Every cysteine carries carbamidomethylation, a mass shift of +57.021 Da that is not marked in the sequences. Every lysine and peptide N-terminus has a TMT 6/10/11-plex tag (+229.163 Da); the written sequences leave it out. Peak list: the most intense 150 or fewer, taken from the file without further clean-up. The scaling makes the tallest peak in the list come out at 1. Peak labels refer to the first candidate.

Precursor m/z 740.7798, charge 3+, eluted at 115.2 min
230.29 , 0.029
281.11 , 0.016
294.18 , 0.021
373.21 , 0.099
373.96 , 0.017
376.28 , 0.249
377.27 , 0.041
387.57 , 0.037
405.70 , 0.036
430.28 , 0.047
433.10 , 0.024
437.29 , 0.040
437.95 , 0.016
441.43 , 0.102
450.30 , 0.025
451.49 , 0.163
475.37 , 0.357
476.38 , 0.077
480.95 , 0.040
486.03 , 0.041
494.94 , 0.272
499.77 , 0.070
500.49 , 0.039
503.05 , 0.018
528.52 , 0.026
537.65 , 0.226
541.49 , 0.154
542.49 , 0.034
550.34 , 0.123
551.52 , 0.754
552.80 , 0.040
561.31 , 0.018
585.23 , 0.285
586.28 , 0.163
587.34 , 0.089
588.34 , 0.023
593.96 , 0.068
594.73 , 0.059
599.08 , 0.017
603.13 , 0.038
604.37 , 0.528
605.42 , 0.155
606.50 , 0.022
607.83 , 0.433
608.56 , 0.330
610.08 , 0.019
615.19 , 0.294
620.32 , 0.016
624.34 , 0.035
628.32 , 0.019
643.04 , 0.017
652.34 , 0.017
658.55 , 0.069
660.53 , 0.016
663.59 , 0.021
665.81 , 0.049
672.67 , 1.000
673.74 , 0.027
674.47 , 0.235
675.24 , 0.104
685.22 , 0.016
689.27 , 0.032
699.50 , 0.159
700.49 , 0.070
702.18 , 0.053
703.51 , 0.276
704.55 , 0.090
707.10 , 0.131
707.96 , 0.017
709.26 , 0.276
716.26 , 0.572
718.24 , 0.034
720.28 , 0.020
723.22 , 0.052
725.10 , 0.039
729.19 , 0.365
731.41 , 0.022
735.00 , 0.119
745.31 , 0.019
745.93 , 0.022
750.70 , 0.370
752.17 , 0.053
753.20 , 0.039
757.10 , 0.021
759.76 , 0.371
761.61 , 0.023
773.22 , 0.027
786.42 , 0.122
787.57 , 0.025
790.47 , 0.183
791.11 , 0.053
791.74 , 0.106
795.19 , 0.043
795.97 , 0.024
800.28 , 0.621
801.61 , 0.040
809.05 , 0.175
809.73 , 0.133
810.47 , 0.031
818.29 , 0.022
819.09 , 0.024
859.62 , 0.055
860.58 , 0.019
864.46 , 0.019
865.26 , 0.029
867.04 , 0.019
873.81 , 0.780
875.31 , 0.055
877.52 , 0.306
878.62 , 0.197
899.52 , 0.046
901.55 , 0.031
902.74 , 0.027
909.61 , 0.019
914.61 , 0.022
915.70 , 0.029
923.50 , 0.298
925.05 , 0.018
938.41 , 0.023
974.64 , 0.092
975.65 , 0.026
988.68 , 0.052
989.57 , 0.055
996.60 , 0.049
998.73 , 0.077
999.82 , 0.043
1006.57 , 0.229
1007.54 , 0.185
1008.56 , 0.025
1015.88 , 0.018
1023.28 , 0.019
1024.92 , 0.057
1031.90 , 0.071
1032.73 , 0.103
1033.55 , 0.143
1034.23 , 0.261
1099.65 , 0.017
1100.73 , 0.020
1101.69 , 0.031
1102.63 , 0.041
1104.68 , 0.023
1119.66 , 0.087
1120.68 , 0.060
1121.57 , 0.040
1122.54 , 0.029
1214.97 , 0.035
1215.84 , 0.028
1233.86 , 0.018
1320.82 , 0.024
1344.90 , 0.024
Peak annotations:
376.28 y_1 +K
475.37 y_2 +V
604.37 y_3 +E
703.51 y_4 +V
790.47 y_5 +S
877.52 y_6 +S
1006.57 y_7 +E
1119.66 y_8 +I
901.55 b_3 +KWQ
451.49 b_3^2
988.68 b_4 +S
1101.69 b_5 +L
551.52 b_5^2
607.83 b_6^2 +I
672.67 b_7^2 +E
716.26 b_8^2 +S
759.76 b_9^2 +S
873.81 b_11^2 +VE
923.50 b_12^2 +V
707.10 b_8-H2O^2
750.70 b_9-H2O^2
494.94 b_4^2 or y_7-H2O^2
735.00 precursor-H2O^3
377.27 y_1 iso1
476.38 y_2 iso1
605.42 y_3 iso1
704.55 y_4 iso1
878.62 y_6 iso1
1007.54 y_7 iso1
1120.68 y_8 iso1
Top hit: KWQSLIESSVEVK
Reliability: 0.99
Could also be: n/a
Molecular formula: C93[13C]12H173N20[15N]3O28; Monoisotopic mass: 2219.3134 Da; Bond coverage: 10 of 12; Protein: Small ribosomal subunit protein eS1 (PAPYR_7899, A0ABQ9YMN6); Protein's organism: Paratrimastix pyriformis; Measured neutral mass: 2219.318 Da; Residues whose order the peaks leave open: K1-Q3

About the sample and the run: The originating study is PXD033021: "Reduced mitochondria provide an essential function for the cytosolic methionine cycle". The specimen is from Paratrimastix pyriformis. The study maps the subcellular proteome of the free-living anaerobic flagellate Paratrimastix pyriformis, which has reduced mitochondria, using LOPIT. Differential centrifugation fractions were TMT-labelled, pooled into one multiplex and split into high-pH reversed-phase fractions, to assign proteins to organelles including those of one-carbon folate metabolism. Sample details: material: cells; tmt channels: differential centrifugation subcellular fractions (LOPIT). Digested with trypsin. These are CID spectra acquired on Orbitrap Fusion. Fragments were measured at unit resolution, so match them within 0.5 m/z.